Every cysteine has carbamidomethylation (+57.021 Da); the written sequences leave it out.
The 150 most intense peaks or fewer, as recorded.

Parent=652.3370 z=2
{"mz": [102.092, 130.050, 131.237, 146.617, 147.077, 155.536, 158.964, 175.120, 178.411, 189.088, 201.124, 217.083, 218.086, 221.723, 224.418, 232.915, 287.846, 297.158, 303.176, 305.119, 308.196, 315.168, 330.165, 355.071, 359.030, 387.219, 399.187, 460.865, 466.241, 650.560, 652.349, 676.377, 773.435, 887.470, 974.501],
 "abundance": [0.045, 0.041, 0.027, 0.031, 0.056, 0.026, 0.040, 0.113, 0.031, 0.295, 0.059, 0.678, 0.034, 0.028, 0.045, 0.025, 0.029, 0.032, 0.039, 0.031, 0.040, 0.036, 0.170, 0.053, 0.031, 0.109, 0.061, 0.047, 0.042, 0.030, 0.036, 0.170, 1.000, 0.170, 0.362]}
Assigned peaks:
y1+ 175.12
a2+ 189.09
IS internal 201.12
b2+ 217.08
b2+ iso1 218.09
ISN-H2O internal 297.16
y3+ 303.18
PPL internal 308.20
ISN internal 315.17
b3+ 330.17
y7++ 387.22
b4-H2O+ 399.19
y4+ 466.24
y6+ 676.38
y7+ 773.44
y8+ 887.47
y9+ 974.50
Peptide call: SEISNPPLYGAR
Certainty: confident, 99%
Observed mass: 1302.659 Da

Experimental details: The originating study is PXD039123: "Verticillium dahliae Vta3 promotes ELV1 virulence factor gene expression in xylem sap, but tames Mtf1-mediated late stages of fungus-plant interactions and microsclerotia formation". Sample origin: Verticillium dahliae JR2. The protease here was trypsin. Tandem mass spectra were obtained on Q Exactive HF. The software merged each recognised isotope cluster into one peak at charge 1.